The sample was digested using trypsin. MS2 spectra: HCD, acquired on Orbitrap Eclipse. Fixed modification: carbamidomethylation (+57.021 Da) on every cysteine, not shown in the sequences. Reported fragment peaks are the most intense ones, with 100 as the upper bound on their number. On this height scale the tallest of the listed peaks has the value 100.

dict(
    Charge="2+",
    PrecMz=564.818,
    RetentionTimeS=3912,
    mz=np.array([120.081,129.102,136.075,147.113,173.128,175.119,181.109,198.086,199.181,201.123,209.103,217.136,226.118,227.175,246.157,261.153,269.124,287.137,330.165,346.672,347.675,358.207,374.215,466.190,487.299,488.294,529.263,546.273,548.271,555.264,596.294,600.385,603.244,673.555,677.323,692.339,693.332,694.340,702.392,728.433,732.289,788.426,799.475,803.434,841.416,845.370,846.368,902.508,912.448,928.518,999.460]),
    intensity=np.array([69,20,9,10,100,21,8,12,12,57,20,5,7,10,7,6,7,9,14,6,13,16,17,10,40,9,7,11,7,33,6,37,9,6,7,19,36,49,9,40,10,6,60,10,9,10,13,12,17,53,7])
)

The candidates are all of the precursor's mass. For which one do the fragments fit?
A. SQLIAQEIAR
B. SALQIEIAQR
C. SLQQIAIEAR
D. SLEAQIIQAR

D.

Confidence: 0.99
Peaks accounted for:
- a2, 173.128
- y1, 175.119
- int II-CO, 199.181
- b2, 201.123
- int II, 227.175
- y2, 246.157
- b3, 330.165
- y3, 374.215
- y4, 487.299
- b5, 529.263
- y5, 600.385
- y6, 728.433
- y7, 799.475
- y8, 928.518